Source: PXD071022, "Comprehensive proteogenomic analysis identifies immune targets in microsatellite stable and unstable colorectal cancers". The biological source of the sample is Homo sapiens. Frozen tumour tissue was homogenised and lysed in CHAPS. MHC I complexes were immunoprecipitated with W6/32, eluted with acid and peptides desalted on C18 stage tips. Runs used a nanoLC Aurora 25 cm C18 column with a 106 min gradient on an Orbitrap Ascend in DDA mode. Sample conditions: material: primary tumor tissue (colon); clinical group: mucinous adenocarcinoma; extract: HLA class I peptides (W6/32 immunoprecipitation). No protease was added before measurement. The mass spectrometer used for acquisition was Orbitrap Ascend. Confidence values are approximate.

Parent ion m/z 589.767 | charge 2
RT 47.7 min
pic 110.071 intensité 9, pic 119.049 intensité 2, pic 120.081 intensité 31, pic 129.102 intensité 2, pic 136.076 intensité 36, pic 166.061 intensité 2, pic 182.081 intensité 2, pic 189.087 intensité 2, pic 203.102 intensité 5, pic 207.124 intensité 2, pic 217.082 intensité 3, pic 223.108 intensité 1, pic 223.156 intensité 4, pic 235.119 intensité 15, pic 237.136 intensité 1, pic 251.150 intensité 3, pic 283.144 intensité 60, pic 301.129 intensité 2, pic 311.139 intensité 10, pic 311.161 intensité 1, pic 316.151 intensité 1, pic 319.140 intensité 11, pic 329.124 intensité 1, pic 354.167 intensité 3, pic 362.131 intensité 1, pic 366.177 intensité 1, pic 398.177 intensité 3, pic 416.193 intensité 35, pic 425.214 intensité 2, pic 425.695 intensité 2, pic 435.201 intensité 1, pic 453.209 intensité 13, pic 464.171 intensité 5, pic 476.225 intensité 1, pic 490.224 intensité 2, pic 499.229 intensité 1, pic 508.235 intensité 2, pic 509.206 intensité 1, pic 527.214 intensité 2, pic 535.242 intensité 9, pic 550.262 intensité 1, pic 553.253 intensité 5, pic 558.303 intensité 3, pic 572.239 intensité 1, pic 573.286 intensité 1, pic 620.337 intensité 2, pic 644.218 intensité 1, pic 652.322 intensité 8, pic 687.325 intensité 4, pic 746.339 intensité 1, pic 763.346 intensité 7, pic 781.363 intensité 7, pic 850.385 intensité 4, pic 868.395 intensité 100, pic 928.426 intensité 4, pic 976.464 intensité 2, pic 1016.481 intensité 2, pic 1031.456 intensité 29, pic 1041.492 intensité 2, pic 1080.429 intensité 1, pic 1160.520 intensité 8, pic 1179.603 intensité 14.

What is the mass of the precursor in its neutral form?
In daltons, 1177.519, from (m/z − 1.00728) × 2.

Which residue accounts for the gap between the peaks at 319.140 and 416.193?
A difference of 97.053 is observed; it matches proline (P), residue mass 97.053.

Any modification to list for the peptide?
No.

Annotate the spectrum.
mz,ion
110.071,H immonium
120.081,F immonium
136.076,Y immonium
182.081,y(1)
189.087,int. SE-28
207.124,int. HP-28
217.082,int. SE
235.119,int. HP
237.136,int. VH
283.144,a(2)
301.129,y(2)-18
311.139,b(2)
316.151,int. SEV
319.140,y(2)
366.177,int. EVH
416.193,y(3)
425.695,y(7)-18(2+)
453.209,int. SEVH
490.224,b(8)-18(2+)
499.229,b(8)(2+)
509.206,b(4)-18
527.214,b(4)
535.242,y(4)-18
553.253,y(4)
652.322,y(5)
763.346,b(6)
781.363,y(6)
850.385,y(7)-18
868.395,y(7)
1031.456,y(8)

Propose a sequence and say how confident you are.
FYSEVHPHY
Certainty: 0.99
Other possibilities: n/a

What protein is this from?
ADP-dependent glucokinase (ADPGK, Q9BRR6), residues 489 to 497.

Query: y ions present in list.
y1, y2, y3, y4, y5, y6, y7 and y8.

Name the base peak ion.
The peak at m/z 868.395 is assigned to y(7), which represents the last 7 residues (SEVHPHY), charge 1+.

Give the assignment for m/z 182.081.
The ion y(1) gives the peak at m/z 182.081; it corresponds to the last residue (Y), charge 1+.